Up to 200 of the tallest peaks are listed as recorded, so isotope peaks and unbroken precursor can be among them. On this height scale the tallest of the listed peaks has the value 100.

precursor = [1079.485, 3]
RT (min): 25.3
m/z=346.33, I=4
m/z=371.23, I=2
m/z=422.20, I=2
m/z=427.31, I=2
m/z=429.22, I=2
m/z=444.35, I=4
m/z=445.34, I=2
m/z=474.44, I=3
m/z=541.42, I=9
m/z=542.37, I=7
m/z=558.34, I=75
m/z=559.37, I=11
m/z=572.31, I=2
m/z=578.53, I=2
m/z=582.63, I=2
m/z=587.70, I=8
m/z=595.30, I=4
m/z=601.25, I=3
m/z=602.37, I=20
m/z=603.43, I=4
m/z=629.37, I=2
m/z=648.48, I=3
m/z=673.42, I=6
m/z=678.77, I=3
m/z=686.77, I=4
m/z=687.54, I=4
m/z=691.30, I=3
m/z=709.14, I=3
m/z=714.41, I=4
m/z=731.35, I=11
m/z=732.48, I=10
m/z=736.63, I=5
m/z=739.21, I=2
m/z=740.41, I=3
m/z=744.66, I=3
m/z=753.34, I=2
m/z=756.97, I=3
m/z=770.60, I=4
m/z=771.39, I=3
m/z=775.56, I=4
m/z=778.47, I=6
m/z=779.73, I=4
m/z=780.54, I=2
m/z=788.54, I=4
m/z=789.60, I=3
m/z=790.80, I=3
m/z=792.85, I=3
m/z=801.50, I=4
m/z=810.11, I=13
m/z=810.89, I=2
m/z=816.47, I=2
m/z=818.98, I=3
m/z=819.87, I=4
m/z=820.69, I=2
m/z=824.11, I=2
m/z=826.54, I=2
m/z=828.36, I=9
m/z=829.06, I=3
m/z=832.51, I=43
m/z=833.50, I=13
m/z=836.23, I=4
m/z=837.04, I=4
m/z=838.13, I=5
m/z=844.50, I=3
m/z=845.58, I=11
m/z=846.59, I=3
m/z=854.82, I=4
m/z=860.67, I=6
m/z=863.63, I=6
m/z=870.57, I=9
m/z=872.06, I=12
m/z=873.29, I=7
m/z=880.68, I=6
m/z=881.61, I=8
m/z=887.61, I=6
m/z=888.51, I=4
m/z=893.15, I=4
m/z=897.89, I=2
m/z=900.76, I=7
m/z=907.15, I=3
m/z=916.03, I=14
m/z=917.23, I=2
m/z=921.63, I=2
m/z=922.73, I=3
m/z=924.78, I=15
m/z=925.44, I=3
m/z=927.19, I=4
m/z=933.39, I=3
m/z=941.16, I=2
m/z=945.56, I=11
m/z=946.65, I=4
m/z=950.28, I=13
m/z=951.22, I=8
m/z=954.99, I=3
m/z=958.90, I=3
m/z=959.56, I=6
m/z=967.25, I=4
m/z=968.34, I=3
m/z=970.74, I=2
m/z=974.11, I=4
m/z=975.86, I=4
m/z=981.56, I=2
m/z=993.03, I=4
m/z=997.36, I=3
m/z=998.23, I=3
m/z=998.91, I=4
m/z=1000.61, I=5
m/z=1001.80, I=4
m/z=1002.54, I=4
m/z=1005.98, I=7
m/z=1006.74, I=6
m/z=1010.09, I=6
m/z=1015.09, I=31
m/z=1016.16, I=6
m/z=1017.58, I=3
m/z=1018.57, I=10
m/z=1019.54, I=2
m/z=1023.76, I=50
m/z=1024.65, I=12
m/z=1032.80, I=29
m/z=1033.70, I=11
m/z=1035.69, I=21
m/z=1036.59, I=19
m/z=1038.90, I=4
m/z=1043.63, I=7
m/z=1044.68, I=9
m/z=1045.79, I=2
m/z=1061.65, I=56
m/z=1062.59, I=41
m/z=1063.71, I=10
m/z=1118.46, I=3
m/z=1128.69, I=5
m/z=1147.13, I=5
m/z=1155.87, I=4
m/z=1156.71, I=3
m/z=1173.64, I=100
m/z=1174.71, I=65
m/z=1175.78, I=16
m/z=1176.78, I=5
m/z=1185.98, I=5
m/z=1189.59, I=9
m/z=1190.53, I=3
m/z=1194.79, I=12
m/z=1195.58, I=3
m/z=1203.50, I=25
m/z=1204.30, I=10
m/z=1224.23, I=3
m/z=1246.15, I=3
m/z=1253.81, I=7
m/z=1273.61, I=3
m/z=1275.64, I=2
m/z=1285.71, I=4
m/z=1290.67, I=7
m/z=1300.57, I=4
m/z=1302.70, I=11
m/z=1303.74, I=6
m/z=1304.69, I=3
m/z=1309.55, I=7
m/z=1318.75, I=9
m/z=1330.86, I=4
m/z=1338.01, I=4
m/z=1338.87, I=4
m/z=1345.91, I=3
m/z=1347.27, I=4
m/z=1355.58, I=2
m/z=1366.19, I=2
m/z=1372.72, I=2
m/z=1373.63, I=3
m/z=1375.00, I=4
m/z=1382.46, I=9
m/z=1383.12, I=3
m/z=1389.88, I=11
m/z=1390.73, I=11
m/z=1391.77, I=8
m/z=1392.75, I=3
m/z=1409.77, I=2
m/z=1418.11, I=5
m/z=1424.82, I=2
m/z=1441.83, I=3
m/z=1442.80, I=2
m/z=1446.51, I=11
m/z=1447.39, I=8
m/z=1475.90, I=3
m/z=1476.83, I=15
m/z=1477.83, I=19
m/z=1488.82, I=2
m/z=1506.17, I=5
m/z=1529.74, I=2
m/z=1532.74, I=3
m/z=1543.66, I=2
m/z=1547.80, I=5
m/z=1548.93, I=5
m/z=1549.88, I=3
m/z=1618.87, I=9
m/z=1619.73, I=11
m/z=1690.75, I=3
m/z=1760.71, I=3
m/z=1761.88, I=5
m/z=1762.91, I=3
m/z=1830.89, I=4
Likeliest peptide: NNSSSSSEHTSATTNIAASSEPMITEGAQGNR
Reliability: 0.99
Competing matches: n/a
Chemical formula: C126H206N42O56S
Monoisotopic mass: 3235.4284 Da
Bonds covered: 14 of 31
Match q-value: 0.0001
Source protein: Treble clef zinc finger domain-containing protein (TB927.1.1730, Q4GZ46)
Identified fragments: 346.33 = y3, 602.37 = y6, 731.35 = y7, 832.51 = y8, 945.56 = y9, 1173.64 = y11, 1302.70 = y12, 1389.88 = y13, 1476.83 = y14, 1547.80 = y15, 1118.46 = b11, 1189.59 = b12, 1290.67 = b13, 845.58 = b17++, 924.78 = b19++, 1032.80 = b21++, 1203.50 = b24++, 1382.46 = b28++, 1446.51 = b29++, 872.06 = b18-H2O++, 810.11 = y16++ or b16++, 1618.87 = y16 or b16, 603.43 = y6 isotope, 833.50 = y8 isotope, 946.65 = y9 isotope, 1174.71 = y11 isotope, 1190.53 = b12 isotope, 1303.74 = y12 isotope, 1390.73 = y13 isotope, 1548.93 = y15 isotope

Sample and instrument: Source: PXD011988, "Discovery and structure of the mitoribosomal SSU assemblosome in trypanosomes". The sample was prepared from Trypanosoma brucei brucei TREU927. Conditions of this sample: strain: TREU927; material: affinity-purified mitoribosomal small subunit assembly intermediate. The peptides result from digestion with trypsin. Tandem mass spectra were obtained on LTQ Orbitrap Elite. Fragment masses are of low resolution, good to about 0.5 m/z.